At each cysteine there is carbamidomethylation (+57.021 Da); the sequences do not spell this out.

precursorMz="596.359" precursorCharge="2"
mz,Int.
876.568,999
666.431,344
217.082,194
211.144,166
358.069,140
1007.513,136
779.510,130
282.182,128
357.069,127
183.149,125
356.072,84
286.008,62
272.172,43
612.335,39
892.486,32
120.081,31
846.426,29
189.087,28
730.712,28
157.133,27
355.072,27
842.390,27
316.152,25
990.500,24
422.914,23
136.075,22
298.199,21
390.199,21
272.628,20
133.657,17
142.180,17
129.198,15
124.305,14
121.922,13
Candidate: TDVPLAPLIPR, probability 0.99
Modified residues: none | Chemical formula: C55H94N14O15 | Calculated mass: 1190.7023 Da | Matched intensity: 69%
Ion assignments:
183.149: int. PL-CO
189.087: a2
211.144: int. PL
217.082: b2
272.172: y2
282.182: int. PLA
298.199: y5^2+
316.152: b3
666.431: y6
779.510: y7
876.568: y8

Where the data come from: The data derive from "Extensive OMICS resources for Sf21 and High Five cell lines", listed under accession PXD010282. The study covers Spodoptera frugiperda and Trichoplusia ni. Sample details: strain: High Five; material: cells; extract: tryptic peptides, high pH reversed-phase prefractionated; method: MaxQuant Andromeda peak list, HCD FTMS. Protease for the digest: trypsin. Multiply charged fragments may be listed at their singly charged m/z, since the data were charge-deconvoluted.